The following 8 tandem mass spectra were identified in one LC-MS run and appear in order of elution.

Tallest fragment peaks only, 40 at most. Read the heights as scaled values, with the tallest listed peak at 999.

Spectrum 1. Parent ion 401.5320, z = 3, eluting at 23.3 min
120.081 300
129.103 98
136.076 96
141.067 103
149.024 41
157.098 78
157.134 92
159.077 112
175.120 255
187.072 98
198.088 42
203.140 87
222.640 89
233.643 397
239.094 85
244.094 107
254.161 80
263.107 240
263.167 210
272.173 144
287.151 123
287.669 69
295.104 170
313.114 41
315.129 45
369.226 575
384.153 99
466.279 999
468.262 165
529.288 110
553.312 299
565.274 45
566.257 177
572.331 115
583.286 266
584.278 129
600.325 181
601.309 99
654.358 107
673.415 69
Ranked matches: {"ADQSFTSPPPR": "confident"}
Modified residues: none; Formula: C52H79N15O18; Explained intensity: 54%
Peak assignments:
120.081	immonium F
159.077	a2
175.120	y1
187.072	b2
233.643	y4 2+
244.094	int(DQ)
254.161	y2-H2O
272.173	y2
315.129	b3
369.226	y3
384.153	b4-H2O
466.279	y4
553.312	y5
654.358	y6

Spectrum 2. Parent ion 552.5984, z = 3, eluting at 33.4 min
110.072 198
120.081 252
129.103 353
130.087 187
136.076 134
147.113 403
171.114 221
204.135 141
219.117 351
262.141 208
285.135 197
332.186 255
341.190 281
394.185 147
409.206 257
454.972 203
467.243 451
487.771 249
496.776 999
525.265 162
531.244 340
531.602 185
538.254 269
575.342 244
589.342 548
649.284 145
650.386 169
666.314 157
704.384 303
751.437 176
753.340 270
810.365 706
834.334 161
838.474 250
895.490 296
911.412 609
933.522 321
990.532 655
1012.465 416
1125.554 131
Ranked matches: {"M(+15.99)VFHITTGSQEFDK": "confident"}
Modified residues: oxidation on M1; Formula: C73H110N18O24S; Explained intensity: 50%
Peak assignments:
110.072	immonium H
120.081	immonium F
129.103	y1-H2O
130.087	y1-NH3
147.113	y1
219.117	a2
262.141	y2
285.135	int(FH)
394.185	b3
409.206	y3
467.243	b4-CH4SO
531.244	b4
538.254	y4
649.284	y5-NH3
666.314	y5
753.340	y6
810.365	y7
911.412	y8
1012.465	y9
1125.554	y10

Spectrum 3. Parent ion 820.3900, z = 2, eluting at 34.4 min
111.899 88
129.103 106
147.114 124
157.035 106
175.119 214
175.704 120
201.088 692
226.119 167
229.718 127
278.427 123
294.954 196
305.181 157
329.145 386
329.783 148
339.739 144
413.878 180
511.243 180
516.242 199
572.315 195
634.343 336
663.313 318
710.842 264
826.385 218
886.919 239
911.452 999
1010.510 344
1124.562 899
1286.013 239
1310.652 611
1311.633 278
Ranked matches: {"AEQWNVNYVETSAK at M+1": "fairly confident"}
Modified residues: none; Formula: C72H107N19O25; Explained intensity: 59%
Peak assignments:
129.103	y1-H2O
147.114	y1
201.088	b2
305.181	y3
329.145	b3
634.343	y6
710.842	y12-H2O 2+
911.452	y8
1010.510	y9
1124.562	y10
1310.652	y11

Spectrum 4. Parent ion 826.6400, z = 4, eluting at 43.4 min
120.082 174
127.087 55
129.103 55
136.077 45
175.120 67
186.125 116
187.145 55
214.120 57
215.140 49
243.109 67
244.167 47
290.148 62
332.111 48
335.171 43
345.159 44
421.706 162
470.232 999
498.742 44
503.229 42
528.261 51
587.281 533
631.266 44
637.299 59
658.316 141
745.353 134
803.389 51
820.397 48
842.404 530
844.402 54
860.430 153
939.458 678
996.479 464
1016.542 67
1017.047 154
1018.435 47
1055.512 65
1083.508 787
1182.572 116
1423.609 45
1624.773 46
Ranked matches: {"NQDEINKNVMSAFGLTDDQVSGPPSAPAEDR at M+1": "fairly confident"}
Modified residues: none; Formula: C137H216N40O53S; Explained intensity: 85%
Peak assignments:
120.082	immonium F
175.120	y1
186.125	int(NV-CO)
187.145	int(LT-CO)
214.120	int(NV)
215.140	int(LT)
243.109	b2
290.148	y2
332.111	int(TDD)
345.159	int(NVM)
421.706	b7 2+
470.232	y9 2+
498.742	y10 2+
528.261	b9 2+
587.281	y5
637.299	b11 2+
658.316	y6
745.353	y7
842.404	b7
939.458	y9
996.479	y10
1055.512	b9
1083.508	y11
1182.572	y12

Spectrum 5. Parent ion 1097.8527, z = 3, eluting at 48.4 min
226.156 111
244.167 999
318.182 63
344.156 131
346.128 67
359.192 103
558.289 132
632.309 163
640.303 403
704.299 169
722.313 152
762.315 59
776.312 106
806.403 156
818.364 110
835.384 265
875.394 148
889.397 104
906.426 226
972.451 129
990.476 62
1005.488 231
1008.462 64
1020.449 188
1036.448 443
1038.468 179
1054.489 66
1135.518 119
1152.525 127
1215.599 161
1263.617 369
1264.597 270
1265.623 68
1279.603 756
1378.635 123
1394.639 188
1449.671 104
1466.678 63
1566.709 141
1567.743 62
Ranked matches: {"ISEEYNVAVFVTNQMTADPGATM(+15.99)TFQADPK": "fairly confident"}
Modified residues: oxidation on M23; Formula: C143H219N35O50S2; Explained intensity: 61%
Peak assignments:
226.156	y2-H2O
244.167	y2
318.182	int(AVF)
344.156	int(TNQ)
346.128	int(SEE)
359.192	y3
558.289	y5
640.303	y12 2+
806.403	y7
818.364	b7-NH3
835.384	b7
889.397	b8-NH3
906.426	b8
1005.488	b9
1054.489	y9
1135.518	b10-NH3
1215.599	y12-CH4SO
1279.603	y12
1394.639	y13
1449.671	b13-NH3
1566.709	y15

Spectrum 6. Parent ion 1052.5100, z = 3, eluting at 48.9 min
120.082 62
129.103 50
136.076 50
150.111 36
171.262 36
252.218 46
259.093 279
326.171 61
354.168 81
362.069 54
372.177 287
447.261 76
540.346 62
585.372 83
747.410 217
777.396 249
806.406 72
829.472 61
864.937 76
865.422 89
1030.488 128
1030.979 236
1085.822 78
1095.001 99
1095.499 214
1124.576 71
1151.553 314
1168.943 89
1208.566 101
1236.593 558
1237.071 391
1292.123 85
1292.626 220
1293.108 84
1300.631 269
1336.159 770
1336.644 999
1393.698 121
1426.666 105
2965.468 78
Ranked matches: {"EELIAQGLLESEDRPAEDSEDEVLAELR": "fairly confident"}
Modified residues: none; Formula: C132H215N35O54; Explained intensity: 49%
Peak assignments:
259.093	b2
354.168	b3-H2O
372.177	b3
829.472	y7
864.937	y15 2+
1030.488	y18 2+
1095.001	y19 2+
1095.499	y19 2+ isotope
1151.553	y20 2+
1236.593	y22 2+
1292.123	y23-NH3 2+
1292.626	y23-NH3 2+ isotope
1300.631	y23 2+
1336.159	y24 2+

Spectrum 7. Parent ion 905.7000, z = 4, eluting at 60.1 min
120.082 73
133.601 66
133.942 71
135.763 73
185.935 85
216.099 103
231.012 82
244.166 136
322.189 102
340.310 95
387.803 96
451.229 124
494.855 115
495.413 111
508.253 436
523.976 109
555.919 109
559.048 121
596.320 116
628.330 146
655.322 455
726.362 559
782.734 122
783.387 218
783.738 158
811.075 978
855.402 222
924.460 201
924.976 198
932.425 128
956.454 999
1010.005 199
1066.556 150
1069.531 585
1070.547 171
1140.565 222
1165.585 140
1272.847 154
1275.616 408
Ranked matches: {"MVFHITTGSQEFDKLLGGGIESMAITEAFGEFR at M+1": "fairly confident"}
Modified residues: none; Formula: C162H248N40O50S2; Explained intensity: 62%
Peak assignments:
120.082	immonium F
216.099	int(SQ)
322.189	y2
451.229	y3
508.253	y4
628.330	b5
655.322	y5
726.362	y6
783.387	b22 3+
855.402	y7
924.460	b16 2+
956.454	y8
1010.005	b19 2+
1066.556	b20 2+
1069.531	y9
1140.565	y10
1165.585	b22-H2O 2+
1275.616	b24 2+

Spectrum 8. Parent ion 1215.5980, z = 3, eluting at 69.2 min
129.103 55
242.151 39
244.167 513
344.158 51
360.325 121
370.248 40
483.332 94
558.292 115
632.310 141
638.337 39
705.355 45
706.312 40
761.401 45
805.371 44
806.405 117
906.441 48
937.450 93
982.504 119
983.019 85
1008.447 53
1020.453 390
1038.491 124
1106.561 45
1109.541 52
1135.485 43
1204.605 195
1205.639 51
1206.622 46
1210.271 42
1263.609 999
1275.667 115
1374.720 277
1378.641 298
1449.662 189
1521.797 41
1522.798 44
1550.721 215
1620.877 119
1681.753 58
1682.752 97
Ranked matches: {"LQKISEEYNVAVFVTNQMTADPGATMTFQADPK": "confident"}
Modified residues: none; Formula: C160H250N40O53S2; Explained intensity: 81%
Peak assignments:
129.103	y1-H2O
242.151	b2
244.167	y2
344.158	int(TNQ)
370.248	b3
483.332	b4
558.292	y5
632.310	y12 2+
638.337	b11 2+
705.355	y6
761.401	b13 2+
806.405	y7
937.450	y8
982.504	b17 2+
1038.491	y9
1109.541	y10
1204.605	b10
1263.609	y12
1275.667	b11
1374.720	b12
1378.641	y13
1449.662	y14
1521.797	b13
1522.798	b13 isotope
1550.721	y15
1620.877	b14
1681.753	y16
1682.752	y16 isotope

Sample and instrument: In terms of species, the sample is from Homo sapiens. Protease: trypsin. Fragmented using HCD.